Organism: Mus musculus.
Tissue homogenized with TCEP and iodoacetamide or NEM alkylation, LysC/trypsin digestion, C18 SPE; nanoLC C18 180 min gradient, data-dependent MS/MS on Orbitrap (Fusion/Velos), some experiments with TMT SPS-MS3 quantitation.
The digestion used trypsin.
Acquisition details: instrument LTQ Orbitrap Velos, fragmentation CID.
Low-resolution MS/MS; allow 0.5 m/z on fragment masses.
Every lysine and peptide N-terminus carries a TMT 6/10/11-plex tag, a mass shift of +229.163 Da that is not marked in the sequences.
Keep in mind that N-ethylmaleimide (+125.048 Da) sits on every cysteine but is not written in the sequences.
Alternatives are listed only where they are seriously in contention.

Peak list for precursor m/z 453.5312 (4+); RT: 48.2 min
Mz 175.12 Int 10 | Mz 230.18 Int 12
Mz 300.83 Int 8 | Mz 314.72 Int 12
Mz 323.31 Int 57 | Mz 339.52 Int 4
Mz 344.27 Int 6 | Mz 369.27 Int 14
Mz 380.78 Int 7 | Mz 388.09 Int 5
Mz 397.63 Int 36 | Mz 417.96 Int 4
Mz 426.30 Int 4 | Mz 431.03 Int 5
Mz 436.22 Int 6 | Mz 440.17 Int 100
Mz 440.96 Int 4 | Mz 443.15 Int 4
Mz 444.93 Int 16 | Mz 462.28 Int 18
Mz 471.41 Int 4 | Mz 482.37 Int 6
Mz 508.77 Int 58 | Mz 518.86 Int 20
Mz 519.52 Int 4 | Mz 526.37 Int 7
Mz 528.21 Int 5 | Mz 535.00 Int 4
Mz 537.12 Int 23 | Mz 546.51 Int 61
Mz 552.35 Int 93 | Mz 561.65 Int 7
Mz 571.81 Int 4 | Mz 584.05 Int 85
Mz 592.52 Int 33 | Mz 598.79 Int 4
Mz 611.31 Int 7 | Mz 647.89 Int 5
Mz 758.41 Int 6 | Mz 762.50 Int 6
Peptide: RLEFLYDKLR (prob. 0.99)
Modifications: only the fixed ones
Molecular formula: C79[13C]8H141N19[15N]2O20
Calculated monoisotopic mass: 1810.0871 Da
Precursor error: +4.7 ppm
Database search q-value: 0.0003
From protein: Protein transport protein Sec31A (Sec31a, Q3UPL0)
Location: 1159-1168
Observed mass: 1810.096 Da
Residues whose order the peaks leave open: R1-E3
Fragment ions: y1 (175.12), y3(2+) (323.31), y4(2+) (380.78), y5(2+) (462.28), y6(2+) (518.86), y7(2+) (592.52), b3(2+) (314.72), b5(2+) (444.93), b6(2+) (526.37), b7(2+) (584.05), b8(2+) (762.50), b8(3+) (508.77), b9(3+) (546.51), b2-NH3 (482.37), b3-NH3 (611.31), b4-NH3 (758.41), a2 (471.41)